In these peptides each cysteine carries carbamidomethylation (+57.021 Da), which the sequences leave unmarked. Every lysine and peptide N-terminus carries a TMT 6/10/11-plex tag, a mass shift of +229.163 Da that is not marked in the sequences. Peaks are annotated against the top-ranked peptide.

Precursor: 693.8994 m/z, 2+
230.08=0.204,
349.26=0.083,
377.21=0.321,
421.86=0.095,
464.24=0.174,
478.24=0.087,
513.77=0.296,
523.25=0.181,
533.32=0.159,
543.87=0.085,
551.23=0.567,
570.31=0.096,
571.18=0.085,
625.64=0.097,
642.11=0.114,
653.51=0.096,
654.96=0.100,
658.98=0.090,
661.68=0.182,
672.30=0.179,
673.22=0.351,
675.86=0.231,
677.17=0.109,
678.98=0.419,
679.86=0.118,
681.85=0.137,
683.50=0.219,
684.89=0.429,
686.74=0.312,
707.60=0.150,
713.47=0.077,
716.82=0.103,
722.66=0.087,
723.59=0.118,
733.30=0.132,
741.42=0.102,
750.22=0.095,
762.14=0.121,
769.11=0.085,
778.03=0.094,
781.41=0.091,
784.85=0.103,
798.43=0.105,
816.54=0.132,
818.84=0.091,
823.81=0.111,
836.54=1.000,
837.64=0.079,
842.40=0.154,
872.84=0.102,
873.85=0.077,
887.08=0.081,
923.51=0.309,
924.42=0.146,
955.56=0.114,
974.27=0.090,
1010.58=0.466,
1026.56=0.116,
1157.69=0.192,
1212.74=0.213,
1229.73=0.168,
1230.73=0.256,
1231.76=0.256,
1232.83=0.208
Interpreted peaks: 836.54 (y8+), 923.51 (y9+), 1010.58 (y10+), 377.21 (b1+), 464.24 (b2+), 551.23 (b3+), 842.40 (b6+), 955.56 (b7+), 1026.56 (b8+), 1212.74 (b10+), 533.32 (b3-H2O+), 349.26 (a1+), 523.25 (a3+), 684.89 (p-H2O++), 837.64 (y8+ M+1), 924.42 (y9+ M+1)
Proposed sequence: FSSPPPLAVSR [near certain]
Modified residues: only the fixed ones
Formula: C61[13C]4H104N15[15N]O17
Precursor mass error: -2.0 ppm
Intensity explained: 39%
Bond coverage: 7 of 10
From protein: Ras-specific guanine nucleotide-releasing factor 2 (RASGRF2, O14827)
Location: 725-735
Species: Homo sapiens
Precursor neutral mass: 1385.784 Da

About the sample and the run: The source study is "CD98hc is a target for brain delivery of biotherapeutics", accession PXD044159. The sample was taken from Homo sapiens. The enzyme used for digestion was trypsin. Acquisition: CID on Orbitrap Fusion. Expect fragment mass errors of up to 0.5 m/z.